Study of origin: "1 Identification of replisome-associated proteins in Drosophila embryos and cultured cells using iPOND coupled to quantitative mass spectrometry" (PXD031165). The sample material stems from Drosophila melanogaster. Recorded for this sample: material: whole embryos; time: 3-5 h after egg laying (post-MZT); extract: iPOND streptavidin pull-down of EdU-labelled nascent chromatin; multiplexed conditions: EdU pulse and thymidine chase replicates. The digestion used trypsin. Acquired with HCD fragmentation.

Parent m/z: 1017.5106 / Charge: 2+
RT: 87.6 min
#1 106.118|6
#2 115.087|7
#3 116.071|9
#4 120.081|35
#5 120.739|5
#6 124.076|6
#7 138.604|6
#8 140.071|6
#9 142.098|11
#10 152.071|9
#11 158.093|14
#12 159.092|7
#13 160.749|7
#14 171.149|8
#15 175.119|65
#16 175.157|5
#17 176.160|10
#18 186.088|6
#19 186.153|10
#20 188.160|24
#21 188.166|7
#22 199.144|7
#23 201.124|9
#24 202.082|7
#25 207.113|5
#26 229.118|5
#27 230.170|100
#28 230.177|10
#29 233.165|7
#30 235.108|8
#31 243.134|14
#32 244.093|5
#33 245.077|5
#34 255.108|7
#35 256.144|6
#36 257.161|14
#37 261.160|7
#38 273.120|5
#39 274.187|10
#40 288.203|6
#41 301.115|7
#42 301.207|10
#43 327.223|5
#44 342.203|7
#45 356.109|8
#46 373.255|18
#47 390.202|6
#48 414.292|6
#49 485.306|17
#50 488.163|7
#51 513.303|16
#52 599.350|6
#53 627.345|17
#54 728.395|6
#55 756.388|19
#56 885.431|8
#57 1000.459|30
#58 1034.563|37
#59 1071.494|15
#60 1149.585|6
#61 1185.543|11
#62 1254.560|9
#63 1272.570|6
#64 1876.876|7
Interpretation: [TMT6plex]-PWNEEDANSFLEVVR
Confidence: 99%
Modifications: a TMT 6/10/11-plex tag on the N-terminus | Calculated mass: 2033.0057 Da | Precursor mass error: +0.5 ppm | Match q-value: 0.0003 | Source protein: E1 ubiquitin-activating enzyme (Uba1, Q8T0L3) | Neutral mass: 2033.007 Da
Interpreted peaks: 175.12 (y1+) | 274.19 (y2+) | 373.26 (y3+) | 1034.56 (y9+) | 1149.59 (y10+) | 327.22 (b1+) | 513.30 (b2+) | 627.35 (b3+) | 756.39 (b4+) | 885.43 (b5+) | 1000.46 (b6+) | 1071.49 (b7+) | 1185.54 (b8+) | 1272.57 (b9+) | 158.09 (y1-NH3+) | 257.16 (y2-NH3+) | 1254.56 (b9-H2O+) | 485.31 (a2+) | 599.35 (a3+) | 728.40 (a4+) | 171.15 (int VV-CO) | 186.09 (int AN) | 199.14 (int VV) | 201.12 (int EV-CO) | 202.08 (int NS) | 207.11 (int SF-CO) | 229.12 (int EV) | 233.17 (int FL-CO) | 235.11 (int SF) | 243.13 (int LE) | 244.09 (int NE) | 245.08 (int ED) | 255.11 (int ANS-H2O) | 261.16 (int FL) | 273.12 (int ANS) | 301.12 (int DAN) | 342.20 (int LEV) | 390.20 (int FLE) | 488.16 (int NEED) | 120.08 (immonium F) | 159.09 (immonium W) | 230.17 (cleaved tag)